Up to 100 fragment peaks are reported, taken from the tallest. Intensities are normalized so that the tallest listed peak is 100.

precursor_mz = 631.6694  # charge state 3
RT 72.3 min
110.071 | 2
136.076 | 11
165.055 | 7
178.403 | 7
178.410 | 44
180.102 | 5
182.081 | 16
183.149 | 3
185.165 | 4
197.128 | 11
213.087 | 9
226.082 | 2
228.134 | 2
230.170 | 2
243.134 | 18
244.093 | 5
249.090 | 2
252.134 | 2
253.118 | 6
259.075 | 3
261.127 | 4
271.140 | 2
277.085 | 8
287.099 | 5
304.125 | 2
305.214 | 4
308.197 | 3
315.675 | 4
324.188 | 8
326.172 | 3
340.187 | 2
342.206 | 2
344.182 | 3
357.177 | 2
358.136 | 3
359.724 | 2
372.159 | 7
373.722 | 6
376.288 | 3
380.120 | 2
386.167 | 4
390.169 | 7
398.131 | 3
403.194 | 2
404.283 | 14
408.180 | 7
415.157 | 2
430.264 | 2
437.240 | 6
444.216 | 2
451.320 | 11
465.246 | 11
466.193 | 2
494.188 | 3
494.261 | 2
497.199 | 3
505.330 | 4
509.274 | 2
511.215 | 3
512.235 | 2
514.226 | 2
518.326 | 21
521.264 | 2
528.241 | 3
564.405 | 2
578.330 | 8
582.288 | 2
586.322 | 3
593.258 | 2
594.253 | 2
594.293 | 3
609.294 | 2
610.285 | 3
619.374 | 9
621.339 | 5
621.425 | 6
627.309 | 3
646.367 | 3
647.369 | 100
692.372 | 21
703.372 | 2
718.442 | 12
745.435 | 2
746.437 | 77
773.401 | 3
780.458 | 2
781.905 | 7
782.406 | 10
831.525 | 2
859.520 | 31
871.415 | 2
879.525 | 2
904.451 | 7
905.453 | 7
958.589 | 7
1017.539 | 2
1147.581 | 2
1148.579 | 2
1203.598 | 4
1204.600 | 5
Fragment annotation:
y(3) 408.180
y(4) 521.264
b(1) 404.283
b(2) 518.326
b(3) 647.369
b(4) 746.437
b(5) 859.520
b(6) 958.589
y(2)-H2O 243.134
y(3)-CH4SO 344.182
y(3)-H2O 390.169
y(8)-CH4SO 871.415
a(1) 376.288
a(3) 619.374
a(4) 718.442
a(5) 831.525
int(NE-H2O) 226.082
int(NE) 244.093
int(M(+15.99)E-CO) 249.090
int(M(+15.99)E-H2O) 259.075
int(LM(+15.99)) 261.127
int(VGN) 271.140
int(M(+15.99)E) 277.085
int(GND) 287.099
int(DQL) 357.177
int(NDQ) 358.136
int(VGND) 386.167
int(GNDQ) 415.157
tag ion 305.214
Peptide call: (+304.21)-VNEVIVGNDQLM(+15.99)EI
Est. probability: 99%
PTMs: a TMTpro tag on the N-terminus and oxidation on M12 | Molecular formula: C75[13C]7H138N18[15N]2O28S | Error: -1.2 ppm | Intensity explained: 50% | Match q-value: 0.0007 | Species: Homo sapiens | Precursor neutral mass: 1891.986 Da

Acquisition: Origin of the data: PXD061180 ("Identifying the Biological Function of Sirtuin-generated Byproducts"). The sample was sourced from Homo sapiens. Recorded for this sample: strain: HCT116; material: cell lysate; extract: soluble fraction after 48-58 °C heat gradient; multiplexed treatments: water control, O-acetyl-ADP-ribose, ADP-ribose, nicotinamide, NAD, AMP (1 mM each). Enzyme used for proteolysis: trypsin. The mass spectrometer used was Orbitrap Fusion Lumos, with HCD as the fragmentation method.